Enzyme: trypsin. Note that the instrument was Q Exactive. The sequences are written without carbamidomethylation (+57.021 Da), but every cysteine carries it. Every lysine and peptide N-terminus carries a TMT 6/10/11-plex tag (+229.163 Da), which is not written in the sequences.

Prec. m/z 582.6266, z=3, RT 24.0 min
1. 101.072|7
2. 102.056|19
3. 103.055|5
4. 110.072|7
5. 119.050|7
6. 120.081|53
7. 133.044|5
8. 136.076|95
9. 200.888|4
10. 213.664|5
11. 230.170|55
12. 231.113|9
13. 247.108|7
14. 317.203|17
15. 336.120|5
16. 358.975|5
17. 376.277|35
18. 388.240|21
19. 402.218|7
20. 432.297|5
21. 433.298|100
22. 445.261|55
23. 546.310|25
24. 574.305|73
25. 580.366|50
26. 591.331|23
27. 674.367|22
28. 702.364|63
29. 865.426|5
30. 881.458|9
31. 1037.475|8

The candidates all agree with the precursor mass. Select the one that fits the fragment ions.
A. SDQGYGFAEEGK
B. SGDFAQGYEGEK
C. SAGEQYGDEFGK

SAGEQYGDEFGK, choice C. Tally of matched b and y ions: 3 for A, 2 for B and 11 for C.

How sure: high
What each peak is:
376.277  y1
433.298  y2
580.366  y3
881.458  y6
317.203  b1
388.240  b2
445.261  b3
574.305  b4
702.364  b5
865.426  b6
1037.475  b8
546.310  a4
674.367  a5
336.120  int YGD
101.072  immonium Q
102.056  immonium E
120.081  immonium F
136.076  immonium Y
230.170  intact tag